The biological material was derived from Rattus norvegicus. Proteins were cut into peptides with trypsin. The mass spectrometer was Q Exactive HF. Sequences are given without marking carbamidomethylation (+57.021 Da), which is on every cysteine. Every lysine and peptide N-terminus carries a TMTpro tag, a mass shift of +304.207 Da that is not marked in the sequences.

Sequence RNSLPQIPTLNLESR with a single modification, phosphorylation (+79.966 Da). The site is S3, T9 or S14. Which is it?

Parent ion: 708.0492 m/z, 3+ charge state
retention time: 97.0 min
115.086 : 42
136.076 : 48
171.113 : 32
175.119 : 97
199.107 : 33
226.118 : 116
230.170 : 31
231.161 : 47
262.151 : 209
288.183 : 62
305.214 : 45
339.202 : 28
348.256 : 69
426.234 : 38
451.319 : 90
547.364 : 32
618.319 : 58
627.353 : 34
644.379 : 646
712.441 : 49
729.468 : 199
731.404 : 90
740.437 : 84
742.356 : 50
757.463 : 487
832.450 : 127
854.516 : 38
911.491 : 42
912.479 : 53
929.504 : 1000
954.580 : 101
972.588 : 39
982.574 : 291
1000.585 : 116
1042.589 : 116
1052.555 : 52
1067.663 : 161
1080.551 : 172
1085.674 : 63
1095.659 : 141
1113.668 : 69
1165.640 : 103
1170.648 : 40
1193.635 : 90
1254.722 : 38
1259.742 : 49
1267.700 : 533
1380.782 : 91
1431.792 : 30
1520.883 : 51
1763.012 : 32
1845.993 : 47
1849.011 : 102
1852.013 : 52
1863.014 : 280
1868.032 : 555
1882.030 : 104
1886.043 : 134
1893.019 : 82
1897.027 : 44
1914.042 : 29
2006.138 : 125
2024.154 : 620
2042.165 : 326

y8 at 929.504, b6 at 1080.551 and y11 at 1267.700: consistent with S3, not with T9. What is seen for y2 at 262.151, y8 at 929.504 and y11 at 1267.700 fits S3 and does not fit S14. S3 bears the modification, and the peptide is RNS(+79.97)LPQIPTLNLESR.

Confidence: 99%
Peak assignments: 175.12 y1, 262.15 y2, 618.32 y5, 731.40 y6, 832.45 y7, 929.50 y8, 1042.59 y9, 1170.65 y10, 1267.70 y11, 1380.78 y12, 231.16 b1^2, 288.18 b2^2, 742.36 b3, 1080.55 b6, 1193.64 b7, 911.49 y8-H2O, 912.48 y8-NH3, 644.38 b3-H3PO4, 757.46 b4-H3PO4, 854.52 b5-H3PO4, 982.57 b6-H3PO4, 1095.66 b7-H3PO4, 1520.88 b11-H3PO4, 1763.01 b13-H3PO4, 547.36 a2, 1052.56 a6, 1165.64 a7, 171.11 internal PT-CO, 199.11 internal PT, 226.12 internal PQ, 339.20 internal LPQ, 426.23 internal PTLN, 305.21 cleaved tag